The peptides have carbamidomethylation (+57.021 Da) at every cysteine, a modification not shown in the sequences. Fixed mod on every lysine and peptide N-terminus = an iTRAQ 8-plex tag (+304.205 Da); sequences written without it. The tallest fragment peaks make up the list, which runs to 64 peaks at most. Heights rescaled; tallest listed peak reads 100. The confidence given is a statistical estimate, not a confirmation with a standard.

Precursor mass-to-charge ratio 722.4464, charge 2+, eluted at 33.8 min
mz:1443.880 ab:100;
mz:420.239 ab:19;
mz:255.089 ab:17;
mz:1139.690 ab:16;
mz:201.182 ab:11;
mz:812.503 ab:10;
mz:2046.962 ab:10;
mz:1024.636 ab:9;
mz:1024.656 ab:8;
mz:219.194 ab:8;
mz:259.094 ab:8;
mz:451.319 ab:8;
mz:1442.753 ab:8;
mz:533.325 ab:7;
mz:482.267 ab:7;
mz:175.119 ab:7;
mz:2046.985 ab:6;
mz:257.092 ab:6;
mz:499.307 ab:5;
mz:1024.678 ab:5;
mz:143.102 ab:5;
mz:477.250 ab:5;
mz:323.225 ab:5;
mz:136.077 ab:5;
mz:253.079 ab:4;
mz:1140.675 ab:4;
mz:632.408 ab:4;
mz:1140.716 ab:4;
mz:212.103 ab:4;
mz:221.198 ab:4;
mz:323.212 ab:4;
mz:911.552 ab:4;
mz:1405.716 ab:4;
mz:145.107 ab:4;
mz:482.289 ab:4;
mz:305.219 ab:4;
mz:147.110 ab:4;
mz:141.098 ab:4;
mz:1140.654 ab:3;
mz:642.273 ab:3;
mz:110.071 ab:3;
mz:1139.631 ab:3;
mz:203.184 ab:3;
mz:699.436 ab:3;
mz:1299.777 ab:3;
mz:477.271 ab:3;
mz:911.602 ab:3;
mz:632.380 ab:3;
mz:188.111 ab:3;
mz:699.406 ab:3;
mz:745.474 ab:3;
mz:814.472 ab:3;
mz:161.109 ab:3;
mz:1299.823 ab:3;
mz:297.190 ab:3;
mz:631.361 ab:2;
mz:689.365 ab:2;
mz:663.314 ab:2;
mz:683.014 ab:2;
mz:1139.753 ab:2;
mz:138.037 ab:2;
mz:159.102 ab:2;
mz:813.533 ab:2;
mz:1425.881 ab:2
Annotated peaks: 175.119 -> y1 +R, 499.307 -> y5, 699.406 -> y7 +SL, 812.503 -> y8 +I, 911.552 -> y9 +V, 1024.656 -> y10 +L, 420.239 -> b1 +D, 533.325 -> b2 +L, 632.380 -> b3 +V, 745.474 -> b4 +I, 482.267 -> y5-NH3, 1024.636 -> b7-H2O, 1443.880 -> prec, 212.103 -> internal PGG
Candidate: DLVISLPGGLR
Probability correct: 0.99
Mods: only the fixed ones
Elemental formula: C58[13C]7H114N17[15N]O18
Monoisotopic mass: 1442.8764 Da
Mass error: +1.3 ppm
Explained intensity: 45%
Precursor neutral mass: 1442.878 Da
Residues the ladder does not order: S5-L6, P7-L10

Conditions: Organism: Arachis hypogaea. Recorded for this sample: run type: fraction series; material: shell; extract: high-pH reversed-phase peptide fraction; itraq channels: mixed treatment conditions. The proteins were cleaved with trypsin. These spectra were measured on TripleTOF 5600.